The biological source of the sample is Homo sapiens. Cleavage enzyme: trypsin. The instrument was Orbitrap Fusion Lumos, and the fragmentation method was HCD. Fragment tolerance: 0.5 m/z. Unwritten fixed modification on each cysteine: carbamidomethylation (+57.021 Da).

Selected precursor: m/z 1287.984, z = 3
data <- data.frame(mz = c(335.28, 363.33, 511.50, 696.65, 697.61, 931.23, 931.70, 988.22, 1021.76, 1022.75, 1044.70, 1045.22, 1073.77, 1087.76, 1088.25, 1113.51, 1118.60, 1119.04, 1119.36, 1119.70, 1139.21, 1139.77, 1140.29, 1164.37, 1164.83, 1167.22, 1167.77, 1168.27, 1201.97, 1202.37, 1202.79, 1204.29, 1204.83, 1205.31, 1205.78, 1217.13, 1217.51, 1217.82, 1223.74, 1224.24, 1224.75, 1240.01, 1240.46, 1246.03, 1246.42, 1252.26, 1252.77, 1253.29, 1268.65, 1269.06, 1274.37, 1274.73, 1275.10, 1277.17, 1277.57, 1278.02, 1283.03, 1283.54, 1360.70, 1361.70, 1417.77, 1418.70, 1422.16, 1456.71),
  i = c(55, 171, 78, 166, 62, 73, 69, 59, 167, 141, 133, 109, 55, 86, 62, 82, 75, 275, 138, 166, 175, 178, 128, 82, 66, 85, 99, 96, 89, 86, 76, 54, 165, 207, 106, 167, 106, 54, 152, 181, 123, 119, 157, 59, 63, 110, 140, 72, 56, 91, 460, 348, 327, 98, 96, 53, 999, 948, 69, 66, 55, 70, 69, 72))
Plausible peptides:
1. (carb)-GDFFPPERPQQLPHGLGGIGMGLGPGGQPIDANHLNK: 25%
Precursor neutral mass: 3860.930 Da
Marked peaks: 335.28: a3; 363.33: b3; 511.50: y4; 696.65: y6; 697.61: y6 isotope; 1021.76: y9; 1118.60: y33 3+; 1167.77: y34 3+; 1204.29: y25 2+; 1360.70: y13; 1361.70: y13 isotope; 1417.77: y14